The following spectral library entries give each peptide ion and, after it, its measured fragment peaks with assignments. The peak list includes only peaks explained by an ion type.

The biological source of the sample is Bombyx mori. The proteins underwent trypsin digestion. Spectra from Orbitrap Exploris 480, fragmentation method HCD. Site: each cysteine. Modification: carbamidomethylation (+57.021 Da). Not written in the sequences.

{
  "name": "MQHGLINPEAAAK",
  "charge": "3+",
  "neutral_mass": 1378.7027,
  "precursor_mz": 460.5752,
  "ions": [[147.113, 44, "y1"], [200.140, 8, "y2-H2O"], [218.150, 19, "y2"], [284.660, 13, "y6-H2O^2+"], [289.188, 23, "y3"], [293.664, 78, "y6^2+"], [298.140, 36, "int PEA"], [308.173, 25, "int HGL"], [360.225, 46, "y4"], [369.177, 29, "int PEAA"], [397.168, 26, "b3"], [421.257, 9, "int HGLI"], [440.217, 16, "int PEAAA"], [454.188, 42, "b4"], [471.258, 25, "y5-H2O"], [489.270, 33, "y5"], [539.275, 33, "a5"], [567.273, 86, "b5"], [586.322, 100, "y6"], [680.353, 27, "b6"], [700.362, 11, "y7"], [794.394, 17, "b7"]]
}
Confidence: 99%

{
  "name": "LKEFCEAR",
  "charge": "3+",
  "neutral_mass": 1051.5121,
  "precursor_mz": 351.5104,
  "ions": [[120.081, 100, "imm F"], [133.043, 3, "imm C(cam)"], [158.093, 2, "y1-NH3"], [175.119, 10, "y1"], [246.157, 7, "y2"], [357.188, 2, "y3-H2O"], [375.199, 5, "y3"], [470.222, 3, "y7^2+"], [535.232, 3, "y4"], [682.299, 6, "y5"], [811.343, 6, "y6"]]
}
Confidence: 99%

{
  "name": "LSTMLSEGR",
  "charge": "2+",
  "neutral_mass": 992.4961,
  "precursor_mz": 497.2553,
  "ions": [[104.053, 36, "imm M"], [158.093, 10, "y1-NH3"], [173.129, 32, "a2"], [175.119, 31, "y1"], [183.114, 14, "b2-H2O"], [201.124, 23, "b2"], [232.141, 29, "y2"], [284.161, 30, "b3-H2O"], [361.183, 10, "y3"], [448.216, 67, "y4"], [561.301, 100, "y5"], [692.342, 59, "y6"], [793.389, 65, "y7"], [880.422, 65, "y8"]]
}
Confidence: 99%

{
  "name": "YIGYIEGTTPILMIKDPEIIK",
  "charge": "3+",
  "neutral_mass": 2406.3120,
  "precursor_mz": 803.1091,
  "ions": [[183.150, 11, "int PI-CO"], [193.098, 11, "int GY-CO"], [211.145, 7, "int PI"], [215.140, 6, "int IE-CO"], [221.093, 9, "int GY"], [227.104, 4, "int PE"], [243.135, 9, "int IE"], [249.160, 100, "a2"], [260.198, 11, "y2"], [277.155, 28, "b2"], [324.230, 5, "int PIL"], [334.177, 39, "b3"], [340.188, 7, "int PEI"], [373.282, 4, "y3"], [469.246, 13, "a4"], [497.242, 5, "b4"], [599.379, 43, "y5"], [696.387, 5, "y6-H2O"], [705.434, 13, "y12^2+"], [714.409, 9, "y6"], [747.449, 5, "y13-NH3^2+"], [755.952, 4, "y13^2+"], [834.985, 7, "y15^2+"], [842.503, 11, "y7"], [899.516, 8, "y16^2+"], [955.591, 11, "y8"], [956.052, 3, "y17^2+"], [1037.572, 4, "y18^2+"], [1066.106, 4, "y19^2+"], [1086.630, 15, "y9"], [1199.697, 14, "y10"], [1409.849, 31, "y12"], [1510.895, 4, "y13"], [1668.974, 4, "y15"]]
}
Confidence: 99%

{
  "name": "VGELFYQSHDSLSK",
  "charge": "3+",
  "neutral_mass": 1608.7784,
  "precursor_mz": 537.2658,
  "ions": [[157.098, 82, "b2"], [234.145, 49, "y2"], [286.140, 48, "b3"], [300.156, 79, "int GEL"], [434.261, 25, "y4"], [442.711, 19, "y8-NH3^2+"], [532.756, 46, "y9^2+"], [549.294, 24, "y5"], [606.290, 45, "y10^2+"], [686.346, 36, "y6"], [773.381, 93, "y7"], [883.427, 18, "y8-H2O"], [884.413, 39, "y8-NH3"], [901.440, 57, "y8"], [1064.504, 100, "y9"], [1211.574, 47, "y10"]]
}
Confidence: 99%